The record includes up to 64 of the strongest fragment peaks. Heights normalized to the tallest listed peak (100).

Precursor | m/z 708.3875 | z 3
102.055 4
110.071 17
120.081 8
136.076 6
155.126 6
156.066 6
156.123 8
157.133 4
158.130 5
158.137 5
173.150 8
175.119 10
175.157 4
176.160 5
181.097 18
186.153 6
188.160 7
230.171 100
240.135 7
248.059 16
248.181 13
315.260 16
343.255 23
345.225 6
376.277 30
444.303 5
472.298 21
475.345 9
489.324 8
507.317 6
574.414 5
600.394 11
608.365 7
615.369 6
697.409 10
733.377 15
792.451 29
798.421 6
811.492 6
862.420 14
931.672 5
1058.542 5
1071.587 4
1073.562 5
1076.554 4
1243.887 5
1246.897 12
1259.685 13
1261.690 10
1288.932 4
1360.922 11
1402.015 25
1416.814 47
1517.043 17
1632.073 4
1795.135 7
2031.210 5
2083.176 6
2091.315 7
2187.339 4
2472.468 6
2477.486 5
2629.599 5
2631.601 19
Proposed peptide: [+229.1629]-M[+15.9949]QK[+100.0160]EITALAPSTMK[+229.1629]
Confidence: 90%
Close rivals: n/a
Chemical formula: C86[13C]8H161N19[15N]2O29S2
Theoretical neutral mass: 2122.1420 Da
Explained intensity: 30%
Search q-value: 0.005
Stretches of unproven order: M1-K3, I5-T6, A7-A9, P10-S11
Explained peaks:
230.17: whole tag
376.28: y1
792.45: y5
733.38: b3
862.42: b4
608.37: y3
507.32: y2
798.42: b4-CH4SO
1058.54: b6-H2O
102.06: immonium E
1076.55: b6

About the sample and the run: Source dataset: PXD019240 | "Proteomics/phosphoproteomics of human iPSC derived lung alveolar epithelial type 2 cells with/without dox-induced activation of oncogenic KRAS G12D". The biological material was derived from Homo sapiens. Recorded for this sample: strain: iPSC line with NKX2-1 GFP and SFTPC tdTomato reporters; material: iPSC-derived alveolar epithelial type 2 cells; genotype: doxycycline-inducible KRAS G12D in AAVS1; extract: whole proteome; tmt mix: doxycycline vs vehicle. The peptides come from proteins digested with trypsin. MS/MS acquired on Q Exactive HF-X. Note that fragments of known charge are reported as if singly charged.